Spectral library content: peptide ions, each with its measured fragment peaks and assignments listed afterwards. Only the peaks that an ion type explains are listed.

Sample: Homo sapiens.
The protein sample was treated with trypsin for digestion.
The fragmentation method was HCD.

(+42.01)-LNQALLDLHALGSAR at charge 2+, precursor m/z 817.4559
1236.689, 23 (y12+)
1165.652, 23 (y11+)
1052.574, 48 (y10+)
939.499, 30 (y9+)
824.470, 20 (y8+)
711.389, 23 (y7+)
574.332, 20 (y6+)
469.243, 100 (b4+)
398.203, 75 (b3+)
314.143, 22 (internal NQA)
270.145, 62 (b2+)
243.109, 88 (internal NQ)
175.119, 48 (y1+)
156.103, 15 (b1+)
128.107, 17 (a1+)
110.072, 16 (immonium H)
Chance of being right: 0.99

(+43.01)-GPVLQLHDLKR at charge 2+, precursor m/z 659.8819
1022.605, 54 (y8+)
909.521, 46 (y7+)
892.498, 21 (y7-NH3+)
781.466, 44 (y6+)
668.388, 44 (y5+)
531.324, 11 (y4+)
511.805, 6 (y8++)
446.753, 6 (y7-NH3++)
446.260, 8 (y7-H2O++)
416.299, 36 (y3+)
410.242, 11 (b4+)
303.211, 6 (y2+)
297.156, 71 (b3+)
269.161, 61 (a3+)
242.150, 21 (internal LQ)
198.087, 57 (b2+)
197.128, 8 (internal PV)
175.119, 100 (y1+)
169.134, 28 (internal PV-CO)
112.088, 6 (immonium R-NH3)
110.072, 34 (immonium H)
101.072, 11 (immonium Q)
Chance of being right: 0.99

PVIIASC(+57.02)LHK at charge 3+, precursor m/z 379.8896
828.444, 29 (y7+)
715.360, 58 (y6+)
644.322, 34 (y5+)
557.289, 15 (y4+)
498.215, 6 (internal SC(+57.02)LH)
494.337, 6 (b5+)
423.299, 20 (b4+)
414.725, 8 (y7++)
411.183, 6 (internal C(+57.02)LH)
397.258, 14 (y3+)
395.306, 9 (a4+)
358.183, 6 (y6++)
322.663, 8 (y5++)
310.214, 54 (b3+)
284.173, 38 (y2+)
266.163, 23 (y2-H2O+)
197.130, 73 (b2+)
169.135, 100 (a2+)
147.114, 39 (y1+)
133.044, 35 (immonium C(cam))
130.087, 24 (y1-NH3+)
129.103, 37 (y1-H2O+)
110.072, 47 (immonium H)
Chance of being right: 0.99

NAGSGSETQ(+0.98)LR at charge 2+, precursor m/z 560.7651
1006.479, 4 (y10+)
935.444, 100 (y9+)
917.437, 7 (y9-H2O+)
878.424, 27 (y8+)
860.412, 2 (y8-H2O+)
791.391, 40 (y7+)
773.378, 1 (y7-H2O+)
734.368, 14 (y6+)
647.338, 11 (y5+)
629.333, 1 (y5-H2O+)
552.256, 4 (precursor-NH3++)
551.761, 3 (precursor-H2O++)
518.294, 12 (y4+)
503.743, 1 (y10++)
494.738, 4 (y10-H2O++)
459.222, 4 (y9-H2O++)
430.710, 4 (y8-H2O++)
417.245, 4 (y3+)
387.195, 3 (y7-H2O++)
370.136, 1 (b5-NH3+)
330.144, 5 (b4+)
313.115, 1 (b4-NH3+)
312.132, 1 (b4-H2O+)
288.203, 12 (y2+)
243.110, 7 (b3+)
226.082, 4 (b3-NH3+)
216.098, 1 (internal AGS)
186.088, 37 (b2+)
175.120, 6 (y1+)
169.061, 6 (b2-NH3+)
158.093, 42 (a2+)
Chance of being right: 0.99